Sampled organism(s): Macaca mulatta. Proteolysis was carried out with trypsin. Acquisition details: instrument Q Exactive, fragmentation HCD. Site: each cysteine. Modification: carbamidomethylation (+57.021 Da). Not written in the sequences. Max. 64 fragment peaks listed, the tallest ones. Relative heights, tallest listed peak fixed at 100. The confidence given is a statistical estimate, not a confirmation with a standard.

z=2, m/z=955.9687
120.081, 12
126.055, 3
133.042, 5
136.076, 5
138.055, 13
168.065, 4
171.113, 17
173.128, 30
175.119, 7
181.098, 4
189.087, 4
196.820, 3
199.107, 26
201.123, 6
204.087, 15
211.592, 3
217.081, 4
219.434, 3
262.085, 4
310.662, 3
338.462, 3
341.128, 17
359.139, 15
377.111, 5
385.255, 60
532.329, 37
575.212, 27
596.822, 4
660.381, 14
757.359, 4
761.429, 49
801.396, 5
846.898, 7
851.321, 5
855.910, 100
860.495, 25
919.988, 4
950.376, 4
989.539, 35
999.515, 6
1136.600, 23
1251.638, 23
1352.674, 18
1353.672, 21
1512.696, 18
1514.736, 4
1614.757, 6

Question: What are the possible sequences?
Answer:
1. SIPTCTDFEVTQFPLR (near certain)

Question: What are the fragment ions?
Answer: 120.081: Imm-F | 133.042: Imm-C(cam) | 171.113: int. PT-CO | 173.128: a2 | 175.119: y1 | 181.098: int. PT-H2O | 189.087: int. TD-CO | 199.107: int. PT | 201.123: b2 | 217.081: int. TD | 262.085: int. TC | 341.128: int. PTC-H2O | 359.139: int. PTC | 377.111: int. CTD | 385.255: y3 | 532.329: y4 | 575.212: int. PTCTD | 660.381: y5 | 761.429: y6 | 846.898: y14-H2O^2+ | 855.910: y14^2+ | 860.495: y7 | 989.539: y8 | 1136.600: y9 | 1251.638: y10 | 1352.674: y11 | 1353.672: y11 isotope | 1512.696: y12

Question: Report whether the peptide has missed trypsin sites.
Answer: No missed sites.

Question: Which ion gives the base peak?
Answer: m/z 855.910 is y14^2+: the last 14 residues (PTCTDFEVTQFPLR), charge 2+.

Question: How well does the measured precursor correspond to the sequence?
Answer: Theoretical m/z 955.9695; mass error -0.8 ppm.

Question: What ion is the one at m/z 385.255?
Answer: The ion y3 gives the peak at m/z 385.255; it corresponds to the last 3 residues (PLR), charge 1+.